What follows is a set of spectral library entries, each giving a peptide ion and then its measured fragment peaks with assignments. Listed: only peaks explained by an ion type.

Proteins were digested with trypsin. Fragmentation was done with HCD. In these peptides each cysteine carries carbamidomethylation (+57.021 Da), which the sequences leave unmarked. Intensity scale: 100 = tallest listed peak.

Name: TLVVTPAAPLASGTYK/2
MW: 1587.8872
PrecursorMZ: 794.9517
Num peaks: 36
147.113 2 y1
157.133 4 int. LA-CO
171.149 3 int. VV-CO
185.128 5 int. LA
187.144 17 a2
199.144 5 int. VV
201.123 5 int. VT
213.159 2 int. LV
215.139 44 b2
240.134 4 int. PAA
282.181 4 int. APL
296.196 2 b3-H2O
298.176 3 int. VTP
300.191 5 int. VVT
314.207 35 b3
341.182 2 int. TPAA
385.280 2 a4
397.244 5 int. VVTP
413.276 8 b4
496.313 4 b5-H2O
514.323 6 b5
521.308 2 int. PAAPLA
538.292 10 y11 2+
555.277 6 y5
588.816 5 y12 2+
626.314 5 y6
818.438 2 y8-H2O
836.450 35 y8
907.487 11 y9
978.524 7 y10
1057.567 4 y11-H2O
1075.576 100 y11
1158.613 3 y12-H2O
1176.623 38 y12
1275.691 21 y13
1374.760 5 y14
Estimated confidence: 99%

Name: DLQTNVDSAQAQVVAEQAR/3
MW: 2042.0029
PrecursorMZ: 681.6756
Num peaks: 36
175.119 6 y1
200.103 16 int. AQ
200.139 4 int. QV-CO
201.123 27 a2
216.098 6 int. TN
228.134 3 int. QV
229.118 13 b2
230.113 4 int. QT
242.150 3 int. LQ
246.156 5 y2
299.171 3 int. AQV
357.177 10 b3
374.214 8 y3
402.162 4 int. DSAQ
441.743 4 y8-H2O 2+
458.224 5 b4
486.236 4 y4-NH3
503.257 21 y4
554.257 5 b5-H2O
572.269 6 b5
574.294 58 y5
654.311 5 b6-NH3
671.336 15 b6
673.362 100 y6
772.431 53 y7
855.384 5 b8-H2O
883.464 6 y8-NH3
900.490 31 y8
926.421 4 b9-H2O
944.431 5 b9
954.500 4 y9-NH3
971.527 25 y9
1099.586 7 y10
1143.533 7 b11
1257.650 5 y12
1372.679 5 y13
Estimated confidence: 99%